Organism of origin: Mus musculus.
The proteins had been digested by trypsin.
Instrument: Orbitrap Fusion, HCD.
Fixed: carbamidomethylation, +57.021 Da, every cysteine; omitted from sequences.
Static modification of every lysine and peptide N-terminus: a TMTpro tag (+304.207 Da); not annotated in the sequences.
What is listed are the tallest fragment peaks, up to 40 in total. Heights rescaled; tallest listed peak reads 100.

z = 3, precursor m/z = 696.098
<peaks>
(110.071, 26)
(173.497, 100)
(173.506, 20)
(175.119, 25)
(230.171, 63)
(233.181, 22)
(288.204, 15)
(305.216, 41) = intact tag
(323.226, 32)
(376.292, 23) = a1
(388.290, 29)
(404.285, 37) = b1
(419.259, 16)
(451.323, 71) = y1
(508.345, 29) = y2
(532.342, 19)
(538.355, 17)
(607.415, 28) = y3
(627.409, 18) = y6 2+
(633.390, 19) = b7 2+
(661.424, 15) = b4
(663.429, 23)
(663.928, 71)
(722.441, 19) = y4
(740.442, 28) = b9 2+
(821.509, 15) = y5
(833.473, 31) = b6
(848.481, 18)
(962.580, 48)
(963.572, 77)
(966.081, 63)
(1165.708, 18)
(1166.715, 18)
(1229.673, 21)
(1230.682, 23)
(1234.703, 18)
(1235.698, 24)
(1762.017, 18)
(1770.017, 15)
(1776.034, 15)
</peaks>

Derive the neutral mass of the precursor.
By the relation M = (m/z − 1.00728) × 3, M is 2085.272 Da.

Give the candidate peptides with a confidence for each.
VSGLGDKVDVGK
P(correct): 99%

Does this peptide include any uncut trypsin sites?
1 left uncut: after K7.

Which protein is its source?
Filamin-A (Flna, Q8BTM8), residues 976 to 987.